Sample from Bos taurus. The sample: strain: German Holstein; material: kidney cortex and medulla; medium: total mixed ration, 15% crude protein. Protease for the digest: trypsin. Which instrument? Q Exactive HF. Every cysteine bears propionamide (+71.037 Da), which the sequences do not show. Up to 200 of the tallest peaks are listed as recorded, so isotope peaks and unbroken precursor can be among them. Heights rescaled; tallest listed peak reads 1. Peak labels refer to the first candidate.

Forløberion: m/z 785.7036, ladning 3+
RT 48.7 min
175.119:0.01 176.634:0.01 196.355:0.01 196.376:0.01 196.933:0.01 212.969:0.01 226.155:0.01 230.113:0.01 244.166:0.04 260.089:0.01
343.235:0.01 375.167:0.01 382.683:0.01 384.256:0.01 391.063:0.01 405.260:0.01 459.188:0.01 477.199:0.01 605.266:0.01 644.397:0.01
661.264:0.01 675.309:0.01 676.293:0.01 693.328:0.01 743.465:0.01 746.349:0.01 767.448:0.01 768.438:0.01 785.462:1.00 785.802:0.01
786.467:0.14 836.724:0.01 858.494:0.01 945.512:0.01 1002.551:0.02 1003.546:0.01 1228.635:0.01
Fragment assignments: 226.155 y2-H2O, 230.113 b2, 244.166 y2, 260.089 int. SGD, 343.235 y3, 375.167 b3-H2O, 477.199 b4-NH3, 605.266 b5-NH3, 644.397 y6, 675.309 b6-H2O, 676.293 b6-NH3, 693.328 b6, 743.465 y7, 746.349 b7-H2O, 858.494 y8, 945.512 y9, 1002.551 y10, 1003.546 y10 M+1
Candidate sequences:
#1 QTYTQAASGDSDQGSDVSLTVPK (good)
Modified residues: none
Molecular formula: C97H155N27O41
Matched intensity: 13%
Bonds covered: 9 of 22
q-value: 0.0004